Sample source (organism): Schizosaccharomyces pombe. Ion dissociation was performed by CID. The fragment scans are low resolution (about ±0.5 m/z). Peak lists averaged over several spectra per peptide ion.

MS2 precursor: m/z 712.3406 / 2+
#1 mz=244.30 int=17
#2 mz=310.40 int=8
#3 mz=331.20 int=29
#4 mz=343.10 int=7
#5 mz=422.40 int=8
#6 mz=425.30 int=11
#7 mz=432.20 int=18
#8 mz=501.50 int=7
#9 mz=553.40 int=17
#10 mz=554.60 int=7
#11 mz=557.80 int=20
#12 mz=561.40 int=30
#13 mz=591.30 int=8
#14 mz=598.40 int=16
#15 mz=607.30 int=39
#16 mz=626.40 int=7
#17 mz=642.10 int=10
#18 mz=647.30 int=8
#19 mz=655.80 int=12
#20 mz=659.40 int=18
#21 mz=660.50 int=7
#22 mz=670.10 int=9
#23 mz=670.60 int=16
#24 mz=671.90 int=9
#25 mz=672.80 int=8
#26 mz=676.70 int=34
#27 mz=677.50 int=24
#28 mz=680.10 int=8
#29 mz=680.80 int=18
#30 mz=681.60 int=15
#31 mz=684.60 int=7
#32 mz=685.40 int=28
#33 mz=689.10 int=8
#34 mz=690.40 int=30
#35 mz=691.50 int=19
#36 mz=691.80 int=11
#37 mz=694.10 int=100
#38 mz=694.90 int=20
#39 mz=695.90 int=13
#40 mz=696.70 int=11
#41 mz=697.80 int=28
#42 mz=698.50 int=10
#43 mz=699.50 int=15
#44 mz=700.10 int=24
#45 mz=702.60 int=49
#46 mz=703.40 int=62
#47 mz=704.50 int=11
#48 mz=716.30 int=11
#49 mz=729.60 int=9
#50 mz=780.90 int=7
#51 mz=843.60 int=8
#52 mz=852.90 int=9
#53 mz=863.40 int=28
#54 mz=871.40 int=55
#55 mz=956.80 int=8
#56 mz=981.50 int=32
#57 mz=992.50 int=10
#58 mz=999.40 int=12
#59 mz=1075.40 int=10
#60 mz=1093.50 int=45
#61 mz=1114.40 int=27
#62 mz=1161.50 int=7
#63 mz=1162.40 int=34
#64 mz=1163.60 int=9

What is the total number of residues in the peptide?
Number of residues: 12.

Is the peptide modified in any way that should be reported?
Yes (cyclisation to pyroglutamate on Q1).

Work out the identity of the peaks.
mz,ion
244.30,y_2+ +PK
331.20,y_3+ +S
432.20,y_4+ +T
561.40,y_5+ +E
871.40,y_7+ +YF
999.40,y_8+ +Q
1114.40,y_9+ +D
557.80,y_9++
607.30,y_10++ +V
425.30,b_4+
553.40,b_5+ +Q
716.30,b_6+ +Y
863.40,b_7+ +F
992.50,b_8+ +E
1093.50,b_9+ +T
1075.40,b_9-H2O+
703.40,precursor-H2O++
554.60,b_5+ iso1

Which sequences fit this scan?
Q(pyro)VVDQYFETSPK
How sure: 99%

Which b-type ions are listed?
b4, b5, b6, b7, b8 and b9.

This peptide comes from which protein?
Putative aminopeptidase C13A11.05 (SPAC13A11.05, Q09735), residues 51 to 62.

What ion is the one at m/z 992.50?
Assignment for m/z 992.50: b_8+, i.e. the first 8 residues (QVVDQYFE), charge 1+.